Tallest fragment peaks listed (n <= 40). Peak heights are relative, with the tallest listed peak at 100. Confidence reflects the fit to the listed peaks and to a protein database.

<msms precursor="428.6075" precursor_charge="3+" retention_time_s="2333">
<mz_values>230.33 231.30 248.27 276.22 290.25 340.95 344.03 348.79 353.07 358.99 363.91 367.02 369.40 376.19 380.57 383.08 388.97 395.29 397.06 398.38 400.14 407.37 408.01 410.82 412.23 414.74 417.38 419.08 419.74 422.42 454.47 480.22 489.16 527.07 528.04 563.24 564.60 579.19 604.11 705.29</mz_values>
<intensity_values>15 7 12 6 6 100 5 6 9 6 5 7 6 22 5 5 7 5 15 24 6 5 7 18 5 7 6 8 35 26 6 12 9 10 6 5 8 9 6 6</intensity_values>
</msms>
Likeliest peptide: (+229.16)-HIVTDIK(+229.16)
Reliability: confident
Lower-ranked matches: none in contention
Modified residues: a TMT 6/10/11-plex tag on the N-terminus and a TMT 6/10/11-plex tag on K7 | Formula: C53[13C]8H104N12[15N]2O15 | Theoretical neutral mass: 1282.8015 Da | Mass error: -0.6 ppm | Explained intensity: 48% | Bonds covered: 6 of 6 | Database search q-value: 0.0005 | Protein match: Protein SDA1 homolog (SDAD1, Q9NVU7) | Position in protein: 140-146 | Peptide ends: one end was not made by the enzyme | Residues whose order the peaks leave open: none
Peak identities: 340.95 (b4(2+)), 353.07 (y4(2+)), 367.02 (b1), 376.19 (y1), 398.38 (b5(2+)), 422.42 (precursor-H2O(3+)), 480.22 (b2), 489.16 (y2), 579.19 (b3), 604.11 (y3), 705.29 (y4)

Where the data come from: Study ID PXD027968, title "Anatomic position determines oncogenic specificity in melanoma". The sample was prepared from Homo sapiens. Experimental condition: strain: WM3918; material: melanoma cells; genotype: CRKL overexpression; extract: anti-V5 immunoprecipitation; multiplexed groups: V5-tagged CRKL bait (6 replicates) and untagged CRKL control (5 replicates). Digestion was done with trypsin. How were the spectra acquired? On Orbitrap Fusion Lumos, using CID. Fragment tolerance: 0.5 m/z.